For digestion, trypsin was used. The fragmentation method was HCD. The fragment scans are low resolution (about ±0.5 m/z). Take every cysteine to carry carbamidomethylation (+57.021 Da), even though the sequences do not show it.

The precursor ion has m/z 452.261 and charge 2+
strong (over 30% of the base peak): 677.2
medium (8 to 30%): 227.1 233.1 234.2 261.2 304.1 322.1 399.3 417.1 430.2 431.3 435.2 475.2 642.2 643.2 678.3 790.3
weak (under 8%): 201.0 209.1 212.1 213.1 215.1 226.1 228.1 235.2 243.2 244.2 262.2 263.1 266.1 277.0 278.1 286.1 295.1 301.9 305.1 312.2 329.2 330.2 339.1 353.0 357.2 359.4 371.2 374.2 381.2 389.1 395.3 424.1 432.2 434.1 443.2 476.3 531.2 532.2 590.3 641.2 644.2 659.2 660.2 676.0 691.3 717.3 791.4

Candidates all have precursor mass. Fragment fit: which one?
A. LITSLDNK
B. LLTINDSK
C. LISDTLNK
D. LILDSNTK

C
Compare the matched b and y ions: 7 for A, 6 for B, 10 for C and 5 for D.

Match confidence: 99%
What each peak is:
- 209.1: b2-H2O
- 227.1: b2
- 261.2: y2
- 286.1: a3
- 374.2: y3
- 475.2: y4
- 476.3: y4 M+1
- 590.3: y5
- 643.2: b6
- 644.2: b6 M+1
- 660.2: y6-NH3
- 677.2: y6
- 678.3: y6 M+1
- 790.3: y7
- 791.4: y7 M+1